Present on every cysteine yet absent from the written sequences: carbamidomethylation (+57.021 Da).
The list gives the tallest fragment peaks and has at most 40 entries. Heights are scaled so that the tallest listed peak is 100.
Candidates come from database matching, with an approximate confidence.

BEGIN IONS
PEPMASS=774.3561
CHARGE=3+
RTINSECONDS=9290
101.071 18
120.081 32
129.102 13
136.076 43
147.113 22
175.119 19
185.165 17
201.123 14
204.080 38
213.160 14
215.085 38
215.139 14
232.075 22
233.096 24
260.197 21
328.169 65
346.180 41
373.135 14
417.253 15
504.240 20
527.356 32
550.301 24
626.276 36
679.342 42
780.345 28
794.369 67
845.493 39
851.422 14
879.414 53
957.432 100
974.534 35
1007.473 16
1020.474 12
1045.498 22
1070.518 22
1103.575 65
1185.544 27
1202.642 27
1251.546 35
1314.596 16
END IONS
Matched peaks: y1+ +R at 175.12, y4+ +FVE at 550.30, y5+ +E at 679.34, y6+ +D at 794.37, y7+ +Y at 957.43, y8+ +I at 1070.52, y9+ +D at 1185.54, y10+ +E at 1314.60, y17++ at 1045.50, b2+ +CA at 232.08, b7+ at 780.35, b8+ +V at 879.41, b9+ +Q at 1007.47, b9++ at 504.24, b11+ +ED at 1251.55, b11++ at 626.28, a2+ at 204.08, a8+ at 851.42, internal QED at 373.14, immonium Q at 101.07, immonium F at 120.08, immonium Y at 136.08
ID: CAGSRTFVQEDIYDEFVER
Est. probability: 0.99
Molecular formula: C100H149N27O35S
Monoisotopic mass: 2320.0430 Da
Share of listed intensity explained: 58%
Protein match: Aldehyde dehydrogenase, mitochondrial (ALDH2, P05091)
Residues: 320-338
Species: Homo sapiens

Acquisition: Taxonomy: Homo sapiens. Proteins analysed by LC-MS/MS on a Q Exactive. Conditions of this sample: method: Q Exactive, LC-MS/MS. MS2 fragmentation method: HCD.